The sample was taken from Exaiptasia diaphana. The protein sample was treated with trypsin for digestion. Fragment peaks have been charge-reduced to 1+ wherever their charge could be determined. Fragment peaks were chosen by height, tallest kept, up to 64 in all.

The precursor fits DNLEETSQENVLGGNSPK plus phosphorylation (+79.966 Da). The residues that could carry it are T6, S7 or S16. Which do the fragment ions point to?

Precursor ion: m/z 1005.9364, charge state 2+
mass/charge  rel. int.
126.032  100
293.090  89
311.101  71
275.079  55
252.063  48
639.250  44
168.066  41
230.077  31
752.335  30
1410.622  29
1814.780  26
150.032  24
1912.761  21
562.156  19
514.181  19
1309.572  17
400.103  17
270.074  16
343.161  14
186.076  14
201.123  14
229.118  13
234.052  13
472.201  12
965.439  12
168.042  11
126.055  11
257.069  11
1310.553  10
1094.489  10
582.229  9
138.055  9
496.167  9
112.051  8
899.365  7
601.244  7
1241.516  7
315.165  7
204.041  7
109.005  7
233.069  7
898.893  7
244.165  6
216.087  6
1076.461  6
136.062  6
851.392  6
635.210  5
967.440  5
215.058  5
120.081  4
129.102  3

The modification is on S16: DNLEETSQENVLGGNS(+79.97)PK. S16 fits y(6) at 639.250, y(7) at 752.335 and y(9) at 965.439; the alternative, S7, fails to. Putting the modification on S16 matches y(6) at 639.250, y(7) at 752.335 and y(12) at 1309.572; putting it on T6 does not.

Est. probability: 0.99
Annotated peaks: 244.165 (y(2)), 582.229 (y(5)), 639.250 (y(6)), 752.335 (y(7)), 851.392 (y(8)), 965.439 (y(9)), 1094.489 (y(10)), 1309.572 (y(12)), 1410.622 (y(13)), 230.077 (b(2)), 343.161 (b(3)), 472.201 (b(4)), 601.244 (b(5)), 129.102 (y(1)-18), 1076.461 (y(10)-18), 899.365 (b(8)-18), 1241.516 (b(11)-18), 315.165 (a(3))